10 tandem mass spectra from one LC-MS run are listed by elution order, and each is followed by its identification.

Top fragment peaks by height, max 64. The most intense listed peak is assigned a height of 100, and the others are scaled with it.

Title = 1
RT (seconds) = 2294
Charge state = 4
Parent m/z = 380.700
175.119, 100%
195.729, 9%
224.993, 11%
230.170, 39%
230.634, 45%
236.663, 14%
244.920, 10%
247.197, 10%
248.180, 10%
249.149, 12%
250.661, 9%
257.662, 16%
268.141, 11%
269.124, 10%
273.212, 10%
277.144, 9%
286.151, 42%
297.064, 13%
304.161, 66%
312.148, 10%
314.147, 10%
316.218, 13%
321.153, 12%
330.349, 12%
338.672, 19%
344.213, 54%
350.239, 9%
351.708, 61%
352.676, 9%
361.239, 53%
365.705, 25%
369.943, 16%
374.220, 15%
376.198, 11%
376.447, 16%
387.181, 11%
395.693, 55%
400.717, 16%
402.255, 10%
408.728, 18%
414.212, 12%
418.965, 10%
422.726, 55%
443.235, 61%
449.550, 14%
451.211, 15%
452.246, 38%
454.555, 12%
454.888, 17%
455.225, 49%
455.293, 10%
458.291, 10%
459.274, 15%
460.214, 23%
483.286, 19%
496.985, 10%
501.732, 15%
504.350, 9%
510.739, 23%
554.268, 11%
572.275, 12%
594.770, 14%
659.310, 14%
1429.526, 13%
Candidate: [TMT6plex]-NRTENSERER (0.99)
Chemical formula: C56[13C]4H103N22[15N]O23; Backbone bonds with an ion: 8 of 9; Protein: Ras GTPase-activating-like protein IQGAP1 (IQGAP1, P46940); Observed mass: 1518.771 Da
Identified fragments: {"y(1)": 175.119, "intact tag": 230.170, "y(3)²⁺": 230.634, "b(2)²⁺": 250.661, "y(2)-H2O": 286.151, "y(2)": 304.161, "a(1)": 316.218, "y(5)²⁺": 338.672, "b(1)": 344.213, "b(4)²⁺": 365.705, "precursor-H2O⁴⁺": 376.198, "precursor-NH3⁴⁺": 376.447, "y(6)-NH3²⁺": 387.181, "y(6)²⁺": 395.693, "b(5)-NH3²⁺": 414.212, "b(5)²⁺": 422.726, "y(3)-NH3": 443.235, "y(7)-H2O²⁺": 451.211, "y(7)²⁺": 460.214, "b(2)-NH3": 483.286, "y(8)-H2O²⁺": 501.732, "y(8)²⁺": 510.739, "y(4)-NH3": 572.275, "y(5)-NH3": 659.310}

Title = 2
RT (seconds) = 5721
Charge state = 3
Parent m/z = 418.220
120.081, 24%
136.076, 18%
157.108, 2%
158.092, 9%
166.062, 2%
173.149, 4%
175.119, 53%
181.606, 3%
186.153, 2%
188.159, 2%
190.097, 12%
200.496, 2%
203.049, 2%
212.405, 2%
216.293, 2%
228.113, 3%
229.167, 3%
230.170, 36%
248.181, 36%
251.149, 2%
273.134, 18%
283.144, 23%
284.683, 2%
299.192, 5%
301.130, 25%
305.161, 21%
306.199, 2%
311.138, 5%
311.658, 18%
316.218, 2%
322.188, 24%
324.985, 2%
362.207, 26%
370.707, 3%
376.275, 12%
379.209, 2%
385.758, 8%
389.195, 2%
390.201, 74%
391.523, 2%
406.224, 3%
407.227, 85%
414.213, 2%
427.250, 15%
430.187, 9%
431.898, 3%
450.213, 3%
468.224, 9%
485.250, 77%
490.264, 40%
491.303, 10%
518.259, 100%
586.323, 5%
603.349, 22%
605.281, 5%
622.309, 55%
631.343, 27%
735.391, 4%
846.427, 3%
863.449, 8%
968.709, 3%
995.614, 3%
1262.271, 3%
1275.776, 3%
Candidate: [TMT6plex]-C[Carbamidomethyl]QLHYFR (0.99)
Chemical formula: C54[13C]4H86N15[15N]O13S; Backbone bonds with an ion: 6 of 6; Protein: Laminin subunit beta-3 (LAMB3, Q13751); Observed mass: 1251.638 Da
Identified fragments: {"imm(F)": 120.081, "imm(Y)": 136.076, "y(1)-H2O": 157.108, "y(1)-NH3": 158.092, "y(1)": 175.119, "intact tag": 230.170, "int. LH": 251.149, "int. HY-CO": 273.134, "int. YF-CO": 283.144, "int. HY": 301.130, "y(2)-NH3": 305.161, "int. YF": 311.138, "y(4)²⁺": 311.658, "y(2)": 322.188, "a(1)": 362.207, "int. QLH": 379.209, "b(1)": 390.201, "int. LHY": 414.213, "y(3)-NH3": 468.224, "y(3)": 485.250, "a(2)": 490.264, "b(2)": 518.259, "a(3)": 603.349, "y(4)-NH3": 605.281, "y(4)": 622.309, "b(3)": 631.343, "y(5)": 735.391, "y(6)-NH3": 846.427, "y(6)": 863.449}

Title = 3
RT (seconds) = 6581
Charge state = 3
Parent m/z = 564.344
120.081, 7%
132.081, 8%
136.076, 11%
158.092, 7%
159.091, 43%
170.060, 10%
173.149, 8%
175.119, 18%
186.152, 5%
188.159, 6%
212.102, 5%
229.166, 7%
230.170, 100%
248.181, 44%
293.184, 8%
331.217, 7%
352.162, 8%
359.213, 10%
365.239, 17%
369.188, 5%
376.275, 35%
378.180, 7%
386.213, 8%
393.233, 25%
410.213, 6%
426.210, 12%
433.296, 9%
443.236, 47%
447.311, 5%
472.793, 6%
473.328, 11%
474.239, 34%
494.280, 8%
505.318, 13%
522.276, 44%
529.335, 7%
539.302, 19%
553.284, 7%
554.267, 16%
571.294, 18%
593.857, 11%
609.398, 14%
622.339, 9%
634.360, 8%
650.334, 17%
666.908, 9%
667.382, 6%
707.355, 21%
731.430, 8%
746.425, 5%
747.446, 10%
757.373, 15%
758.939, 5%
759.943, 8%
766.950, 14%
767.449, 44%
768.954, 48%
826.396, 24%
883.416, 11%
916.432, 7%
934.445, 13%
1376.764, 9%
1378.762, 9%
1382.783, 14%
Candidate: [TMT6plex]-EDIK[TMT6plex]LEEK[TMT6plex] (0.99)
Chemical formula: C67[13C]12H134N13[15N]3O23; Backbone bonds with an ion: 6 of 7; Protein: pre-mRNA 3' end processing protein WDR33 (WDR33, Q9C0J8); Observed mass: 1690.010 Da
Identified fragments: {"intact tag": 230.170, "a(1)": 331.217, "b(1)": 359.213, "y(1)": 376.275, "b(4)²⁺": 472.793, "b(2)": 474.239, "y(2)": 505.318, "b(5)²⁺": 529.335, "b(6)²⁺": 593.857, "y(6)²⁺": 609.398, "y(3)": 634.360, "y(7)²⁺": 666.908, "y(4)": 747.446}

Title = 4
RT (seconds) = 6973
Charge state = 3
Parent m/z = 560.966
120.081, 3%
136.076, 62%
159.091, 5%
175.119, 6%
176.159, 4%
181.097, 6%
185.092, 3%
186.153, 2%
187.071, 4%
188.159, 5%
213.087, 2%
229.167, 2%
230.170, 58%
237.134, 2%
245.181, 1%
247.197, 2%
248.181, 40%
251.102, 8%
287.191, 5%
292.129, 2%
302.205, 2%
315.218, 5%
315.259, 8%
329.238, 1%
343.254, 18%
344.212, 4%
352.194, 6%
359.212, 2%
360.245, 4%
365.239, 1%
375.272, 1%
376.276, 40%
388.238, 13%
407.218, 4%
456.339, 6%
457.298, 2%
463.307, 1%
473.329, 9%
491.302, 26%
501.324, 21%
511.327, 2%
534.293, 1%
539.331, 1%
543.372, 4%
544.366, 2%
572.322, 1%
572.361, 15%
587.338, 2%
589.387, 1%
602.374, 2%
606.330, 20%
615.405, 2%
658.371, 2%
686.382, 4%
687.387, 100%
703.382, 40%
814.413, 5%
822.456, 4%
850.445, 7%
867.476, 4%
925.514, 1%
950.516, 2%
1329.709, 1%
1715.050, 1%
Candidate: [TMT6plex]-GTIADYQPDDK[TMT6plex] (0.99)
Chemical formula: C68[13C]8H119N15[15N]2O25; Backbone bonds with an ion: 10 of 10; Protein: Plakophilin-2 (PKP2, Q99959); Observed mass: 1679.876 Da
Identified fragments: {"imm(Y)": 136.076, "int. PD-CO": 185.092, "int. AD": 187.071, "int. PD": 213.087, "intact tag": 230.170, "b(1)": 287.191, "int. YQ": 292.129, "y(4)²⁺": 352.194, "a(2)": 360.245, "y(1)": 376.276, "b(2)": 388.238, "y(5)-H2O²⁺": 407.218, "a(3)": 473.329, "y(2)": 491.302, "b(3)": 501.324, "a(4)": 544.366, "b(4)": 572.361, "y(3)": 606.330, "b(5)": 687.387, "y(4)": 703.382, "y(5)-NH3": 814.413, "a(6)": 822.456, "b(6)": 850.445}

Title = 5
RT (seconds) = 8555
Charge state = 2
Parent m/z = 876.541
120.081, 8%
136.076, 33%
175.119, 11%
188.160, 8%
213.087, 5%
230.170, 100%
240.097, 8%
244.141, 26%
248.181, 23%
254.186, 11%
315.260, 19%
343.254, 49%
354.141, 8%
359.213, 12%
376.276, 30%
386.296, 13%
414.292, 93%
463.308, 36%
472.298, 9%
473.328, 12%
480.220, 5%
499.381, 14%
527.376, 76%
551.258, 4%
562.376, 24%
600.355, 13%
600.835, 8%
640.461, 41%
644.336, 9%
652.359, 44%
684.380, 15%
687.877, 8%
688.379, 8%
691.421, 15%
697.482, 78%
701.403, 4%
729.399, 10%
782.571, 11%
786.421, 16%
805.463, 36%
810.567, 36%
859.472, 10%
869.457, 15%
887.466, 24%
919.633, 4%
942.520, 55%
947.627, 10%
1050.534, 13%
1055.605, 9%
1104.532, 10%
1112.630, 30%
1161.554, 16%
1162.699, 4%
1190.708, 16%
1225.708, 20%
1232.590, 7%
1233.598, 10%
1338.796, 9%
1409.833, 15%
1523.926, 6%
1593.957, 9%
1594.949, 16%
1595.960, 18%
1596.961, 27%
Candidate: [TMT6plex]-LAILGIHNEVSK[TMT6plex] (0.99)
Chemical formula: C74[13C]8H140N18[15N]2O21; Backbone bonds with an ion: 11 of 11; Protein: Alpha-actinin-1 (ACTN1, P12814); Observed mass: 1751.067 Da
Identified fragments: {"intact tag": 230.170, "a(1)": 315.260, "b(1)": 343.254, "y(1)": 376.276, "a(2)": 386.296, "b(2)": 414.292, "y(2)": 463.308, "int. HNEV": 480.220, "a(3)": 499.381, "b(3)": 527.376, "y(3)": 562.376, "b(4)": 640.461, "y(4)": 691.421, "b(5)": 697.482, "a(6)": 782.571, "y(5)": 805.463, "b(6)": 810.567, "a(7)": 919.633, "y(6)": 942.520, "b(7)": 947.627, "y(7)": 1055.605, "y(8)": 1112.630, "b(9)": 1190.708, "y(9)": 1225.708, "y(10)": 1338.796, "y(11)": 1409.833}

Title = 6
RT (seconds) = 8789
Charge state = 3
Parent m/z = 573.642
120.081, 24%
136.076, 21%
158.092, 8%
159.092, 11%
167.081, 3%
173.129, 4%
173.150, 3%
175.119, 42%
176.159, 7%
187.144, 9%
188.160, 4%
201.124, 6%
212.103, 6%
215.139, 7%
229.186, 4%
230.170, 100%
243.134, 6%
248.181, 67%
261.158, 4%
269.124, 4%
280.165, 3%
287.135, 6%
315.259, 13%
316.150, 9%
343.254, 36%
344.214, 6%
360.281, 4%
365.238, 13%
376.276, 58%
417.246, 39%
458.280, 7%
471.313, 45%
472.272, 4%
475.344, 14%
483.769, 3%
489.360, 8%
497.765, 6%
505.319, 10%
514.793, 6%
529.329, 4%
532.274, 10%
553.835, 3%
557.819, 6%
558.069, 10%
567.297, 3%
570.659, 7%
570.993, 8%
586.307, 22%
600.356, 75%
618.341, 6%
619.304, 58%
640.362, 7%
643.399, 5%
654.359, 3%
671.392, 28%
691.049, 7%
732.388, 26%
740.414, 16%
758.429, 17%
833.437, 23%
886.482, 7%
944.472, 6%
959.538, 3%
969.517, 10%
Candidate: [TMT6plex]-LQEASQTISDLER (0.99)
Chemical formula: C69[13C]4H124N19[15N]O27; Backbone bonds with an ion: 11 of 12; Protein: Protein-lysine N-methyltransferase SMYD4 (SMYD4, Q8IYR2); Observed mass: 1717.904 Da
Identified fragments: {"y(1)-NH3": 158.092, "int. IS-CO": 173.129, "y(1)": 175.119, "int. TI-CO": 187.144, "int. IS": 201.124, "int. TI": 215.139, "intact tag": 230.170, "int. LE": 243.134, "y(2)-NH3": 287.135, "a(1)": 315.259, "int. ISD": 316.150, "b(1)": 343.254, "y(3)": 417.246, "b(2)": 471.313, "y(4)": 532.274, "b(3)": 600.356, "y(5)": 619.304, "a(4)": 643.399, "b(4)": 671.392, "y(6)": 732.388, "b(5)-H2O": 740.414, "b(5)": 758.429, "y(7)": 833.437, "b(6)": 886.482, "y(8)-NH3": 944.472, "b(7)-H2O": 969.517}

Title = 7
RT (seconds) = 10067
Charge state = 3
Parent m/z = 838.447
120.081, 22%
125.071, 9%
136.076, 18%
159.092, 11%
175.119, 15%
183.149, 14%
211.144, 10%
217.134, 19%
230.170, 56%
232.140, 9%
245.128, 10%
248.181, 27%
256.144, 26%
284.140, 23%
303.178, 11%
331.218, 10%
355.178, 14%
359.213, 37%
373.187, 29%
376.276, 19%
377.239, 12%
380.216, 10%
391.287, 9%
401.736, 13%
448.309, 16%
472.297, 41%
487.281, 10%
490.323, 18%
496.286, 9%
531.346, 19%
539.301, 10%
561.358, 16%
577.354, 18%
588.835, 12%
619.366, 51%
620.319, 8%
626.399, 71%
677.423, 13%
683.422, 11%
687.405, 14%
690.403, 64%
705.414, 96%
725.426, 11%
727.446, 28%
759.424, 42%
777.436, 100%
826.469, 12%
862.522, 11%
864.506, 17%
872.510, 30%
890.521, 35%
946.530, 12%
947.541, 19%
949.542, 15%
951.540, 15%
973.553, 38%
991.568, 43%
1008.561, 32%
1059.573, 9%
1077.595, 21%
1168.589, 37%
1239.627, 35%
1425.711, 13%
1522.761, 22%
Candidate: [TMT6plex]-ELFASLTPWAC[Carbamidomethyl]GSHTPLLAGR (0.99)
Chemical formula: C111[13C]4H178N29[15N]O31S; Backbone bonds with an ion: 18 of 20; Protein: TBC1 domain family member 9B (TBC1D9B, Q66K14); Observed mass: 2512.319 Da
Identified fragments: {"imm(F)": 120.081, "imm(W)": 159.092, "y(1)": 175.119, "int. PL-CO": 183.149, "int. PL": 211.144, "intact tag": 230.170, "y(2)": 232.140, "int. PW-CO": 256.144, "int. PW": 284.140, "y(3)": 303.178, "a(1)": 331.218, "int. PWA": 355.178, "b(1)": 359.213, "b(2)": 472.297, "b(3)": 619.366, "y(12)²⁺": 620.319, "y(6)": 626.399, "b(4)": 690.403, "y(7)": 727.446, "b(5)-H2O": 759.424, "b(5)": 777.436, "a(6)": 862.522, "y(8)": 864.506, "b(6)-H2O": 872.510, "b(6)": 890.521, "y(9)": 951.540, "b(7)-H2O": 973.553, "b(7)": 991.568, "y(10)": 1008.561, "y(11)": 1168.589, "y(12)": 1239.627, "y(13)": 1425.711, "y(14)": 1522.761}

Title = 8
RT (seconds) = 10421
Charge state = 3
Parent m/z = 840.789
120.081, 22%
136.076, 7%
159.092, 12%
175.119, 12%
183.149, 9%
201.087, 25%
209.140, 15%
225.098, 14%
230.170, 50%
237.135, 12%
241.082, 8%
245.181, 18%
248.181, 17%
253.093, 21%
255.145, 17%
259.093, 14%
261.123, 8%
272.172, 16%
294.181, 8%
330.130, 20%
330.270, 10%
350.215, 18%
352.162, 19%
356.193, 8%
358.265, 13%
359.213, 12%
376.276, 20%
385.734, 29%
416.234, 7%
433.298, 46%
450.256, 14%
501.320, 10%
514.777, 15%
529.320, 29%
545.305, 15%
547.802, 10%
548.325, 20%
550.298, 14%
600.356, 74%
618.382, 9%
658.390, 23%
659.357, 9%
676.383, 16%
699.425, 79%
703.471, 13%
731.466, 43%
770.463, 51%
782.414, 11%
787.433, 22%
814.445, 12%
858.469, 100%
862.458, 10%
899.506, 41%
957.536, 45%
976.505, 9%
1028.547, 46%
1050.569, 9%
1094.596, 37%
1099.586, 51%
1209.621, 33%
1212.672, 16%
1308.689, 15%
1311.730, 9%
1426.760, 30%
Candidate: [TMT6plex]-EGLAVAEEALVDHVAELTATPR (0.99)
Chemical formula: C107[13C]4H183N28[15N]O37; Backbone bonds with an ion: 19 of 21; Protein: Unconventional myosin-Ig (MYO1G, B0I1T2); Observed mass: 2519.345 Da
Identified fragments: {"y(1)": 175.119, "int. AE": 201.087, "int. HV-CO": 209.140, "int. DH-CO": 225.098, "intact tag": 230.170, "int. HV": 237.135, "int. EE-H2O": 241.082, "int. DH": 253.093, "y(2)-NH3": 255.145, "int. EE": 259.093, "y(2)": 272.172, "int. AEE": 330.130, "int. VDH": 352.162, "y(3)-NH3": 356.193, "b(1)": 359.213, "b(2)": 416.234, "a(3)": 501.320, "b(3)": 529.320, "y(5)": 545.305, "y(10)²⁺": 547.802, "b(4)": 600.356, "y(6)": 658.390, "b(5)": 699.425, "b(6)": 770.463, "b(13)²⁺": 782.414, "y(7)": 787.433, "y(8)": 858.469, "b(7)": 899.506, "y(9)": 957.536, "b(8)": 1028.547, "y(10)": 1094.596, "b(9)": 1099.586, "y(11)": 1209.621, "b(10)": 1212.672, "y(12)": 1308.689, "b(11)": 1311.730, "b(12)": 1426.760}

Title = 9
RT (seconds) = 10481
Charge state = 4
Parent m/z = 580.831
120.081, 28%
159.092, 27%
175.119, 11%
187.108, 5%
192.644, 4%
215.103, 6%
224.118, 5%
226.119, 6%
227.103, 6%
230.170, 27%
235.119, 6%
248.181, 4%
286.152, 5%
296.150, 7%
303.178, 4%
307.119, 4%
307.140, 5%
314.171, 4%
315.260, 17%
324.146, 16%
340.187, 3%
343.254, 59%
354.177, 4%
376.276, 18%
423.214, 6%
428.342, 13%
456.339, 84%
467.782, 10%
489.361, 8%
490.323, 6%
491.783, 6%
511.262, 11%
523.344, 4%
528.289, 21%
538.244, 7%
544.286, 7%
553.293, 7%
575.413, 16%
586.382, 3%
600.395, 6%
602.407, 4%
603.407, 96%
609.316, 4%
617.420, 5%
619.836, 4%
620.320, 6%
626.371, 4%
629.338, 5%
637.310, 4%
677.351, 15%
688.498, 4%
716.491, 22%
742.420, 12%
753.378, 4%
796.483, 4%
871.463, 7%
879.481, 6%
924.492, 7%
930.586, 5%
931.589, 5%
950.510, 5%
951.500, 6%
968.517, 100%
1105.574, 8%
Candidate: [TMT6plex]-LIFIVDVWHPELTPQQR (0.99)
Chemical formula: C107[13C]4H171N26[15N]O27; Backbone bonds with an ion: 14 of 16; Protein: Aspartyl/asparaginyl beta-hydroxylase (ASPH, Q12797); Observed mass: 2319.295 Da
Identified fragments: {"imm(F)": 120.081, "imm(W)": 159.092, "y(1)": 175.119, "int. VD-CO": 187.108, "int. VD": 215.103, "int. PQ": 226.119, "int. PE": 227.103, "intact tag": 230.170, "int. HP": 235.119, "y(2)-NH3": 286.152, "int. WH-CO": 296.150, "y(2)": 303.178, "int. VDV": 314.171, "a(1)": 315.260, "int. WH": 324.146, "int. PEL": 340.187, "b(1)": 343.254, "int. PQQ": 354.177, "int. VWH": 423.214, "a(2)": 428.342, "b(2)": 456.339, "y(4)-NH3": 511.262, "y(4)": 528.289, "int. DVWH": 538.244, "y(9)-H2O²⁺": 544.286, "y(9)²⁺": 553.293, "a(3)": 575.413, "b(3)": 603.407, "y(5)": 629.338, "a(4)": 688.498, "b(4)": 716.491, "y(6)": 742.420, "y(12)²⁺": 753.378, "y(7)": 871.463, "b(6)": 930.586, "b(6) iso1": 931.589, "y(8)-H2O": 950.510, "y(8)": 968.517, "y(9)": 1105.574}

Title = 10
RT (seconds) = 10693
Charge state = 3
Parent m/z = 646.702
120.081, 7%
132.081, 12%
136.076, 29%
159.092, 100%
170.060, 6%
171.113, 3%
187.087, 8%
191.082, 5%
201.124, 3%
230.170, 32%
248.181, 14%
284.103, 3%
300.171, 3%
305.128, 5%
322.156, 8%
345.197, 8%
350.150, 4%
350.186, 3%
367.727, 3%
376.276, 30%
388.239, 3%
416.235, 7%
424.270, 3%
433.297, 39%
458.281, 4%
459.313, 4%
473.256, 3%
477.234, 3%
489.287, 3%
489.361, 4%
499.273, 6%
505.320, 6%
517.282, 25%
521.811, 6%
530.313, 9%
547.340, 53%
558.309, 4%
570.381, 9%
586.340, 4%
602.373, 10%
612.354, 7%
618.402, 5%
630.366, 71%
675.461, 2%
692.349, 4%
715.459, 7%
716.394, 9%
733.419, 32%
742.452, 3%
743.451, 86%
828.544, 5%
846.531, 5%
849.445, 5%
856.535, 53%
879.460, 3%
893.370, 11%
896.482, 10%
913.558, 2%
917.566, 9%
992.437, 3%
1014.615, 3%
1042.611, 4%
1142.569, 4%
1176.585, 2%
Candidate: [TMT6plex]-DATLLLWYWNGK[TMT6plex] (0.99)
Chemical formula: C88[13C]8H142N18[15N]2O22; Backbone bonds with an ion: 11 of 11; Protein: Lipopolysaccharide-responsive and beige-like anchor protein (LRBA, P50851); Observed mass: 1937.084 Da
Identified fragments: {"imm(Y)": 136.076, "imm(W)": 159.092, "intact tag": 230.170, "int. LW": 300.171, "int. WY-CO": 322.156, "b(1)": 345.197, "int. WY": 350.150, "y(1)": 376.276, "a(2)": 388.239, "b(2)": 416.235, "y(2)": 433.297, "a(3)": 489.287, "b(3)-H2O": 499.273, "b(3)": 517.282, "y(3)-NH3": 530.313, "y(3)": 547.340, "a(4)": 602.373, "b(4)-H2O": 612.354, "b(4)": 630.366, "a(5)": 715.459, "y(4)-NH3": 716.394, "y(4)": 733.419, "b(5)": 743.451, "a(6)": 828.544, "b(6)": 856.535, "y(5)-NH3": 879.460, "y(5)": 896.482, "a(7)": 1014.615, "b(7)": 1042.611}

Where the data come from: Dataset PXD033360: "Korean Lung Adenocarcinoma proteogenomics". Origin (species): Homo sapiens. Protease used: trypsin. The spectra come from Q Exactive, and fragmentation was by HCD.